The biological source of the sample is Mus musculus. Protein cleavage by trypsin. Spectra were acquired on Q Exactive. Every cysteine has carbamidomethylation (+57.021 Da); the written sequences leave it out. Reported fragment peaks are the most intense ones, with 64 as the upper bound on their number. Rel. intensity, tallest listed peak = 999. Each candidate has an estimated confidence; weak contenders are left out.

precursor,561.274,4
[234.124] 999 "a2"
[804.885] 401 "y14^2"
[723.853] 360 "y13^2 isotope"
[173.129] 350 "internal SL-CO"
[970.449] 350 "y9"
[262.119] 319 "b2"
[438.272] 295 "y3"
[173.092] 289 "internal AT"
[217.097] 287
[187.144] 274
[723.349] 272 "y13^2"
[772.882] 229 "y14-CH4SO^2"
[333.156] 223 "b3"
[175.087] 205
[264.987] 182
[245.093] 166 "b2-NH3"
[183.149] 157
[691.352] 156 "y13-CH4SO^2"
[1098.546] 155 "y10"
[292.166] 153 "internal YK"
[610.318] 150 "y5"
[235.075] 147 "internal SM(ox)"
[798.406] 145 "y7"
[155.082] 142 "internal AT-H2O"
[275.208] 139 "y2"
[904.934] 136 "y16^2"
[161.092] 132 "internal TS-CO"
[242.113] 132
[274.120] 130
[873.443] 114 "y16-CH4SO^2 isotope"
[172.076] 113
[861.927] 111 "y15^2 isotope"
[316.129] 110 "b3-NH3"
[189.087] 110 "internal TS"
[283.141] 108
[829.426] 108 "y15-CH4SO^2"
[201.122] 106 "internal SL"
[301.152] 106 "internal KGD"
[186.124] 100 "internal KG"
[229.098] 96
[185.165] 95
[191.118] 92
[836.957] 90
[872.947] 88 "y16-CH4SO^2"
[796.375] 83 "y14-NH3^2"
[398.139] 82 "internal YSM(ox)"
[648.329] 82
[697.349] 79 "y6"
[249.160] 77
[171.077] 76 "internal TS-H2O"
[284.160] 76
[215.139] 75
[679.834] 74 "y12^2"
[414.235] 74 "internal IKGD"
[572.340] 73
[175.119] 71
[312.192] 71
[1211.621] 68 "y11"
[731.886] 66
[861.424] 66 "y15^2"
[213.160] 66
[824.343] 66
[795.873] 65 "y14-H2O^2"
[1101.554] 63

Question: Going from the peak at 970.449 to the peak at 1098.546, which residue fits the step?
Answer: A gap of 128.097 fits lysine (K), residue mass 128.095.

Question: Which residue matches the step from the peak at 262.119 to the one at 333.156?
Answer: The step is 71.037; alanine (A) has residue mass 71.037 and matches it.

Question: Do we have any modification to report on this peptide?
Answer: Yes. To report: oxidation on M9.

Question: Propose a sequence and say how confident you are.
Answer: NFATSLYSM(ox)IKGDTSGDYKK - 99%